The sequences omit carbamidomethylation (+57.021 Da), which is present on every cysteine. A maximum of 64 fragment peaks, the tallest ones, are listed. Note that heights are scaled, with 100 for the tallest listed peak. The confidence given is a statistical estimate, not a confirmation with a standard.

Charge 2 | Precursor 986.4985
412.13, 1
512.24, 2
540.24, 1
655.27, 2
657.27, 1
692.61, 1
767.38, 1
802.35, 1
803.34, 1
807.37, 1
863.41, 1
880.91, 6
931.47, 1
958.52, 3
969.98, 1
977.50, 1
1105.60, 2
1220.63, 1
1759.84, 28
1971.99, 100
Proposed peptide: IVPENQADFPVSKEEAAK, 90%
Calculated mass: 1970.9949 Da | Precursor error: -6.3 ppm | Cleavages seen: 5 of 17 | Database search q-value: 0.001
Explained peaks: 958.52 -> y9; 1105.60 -> y10 +F; 1220.63 -> y11 +D; 767.38 -> y14(2+) +NQA; 1759.84 -> y16 +PE; 977.50 -> parent-18(2+); 1971.99 -> parent; 655.27 -> internal PENQAD

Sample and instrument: The digest was prepared with trypsin.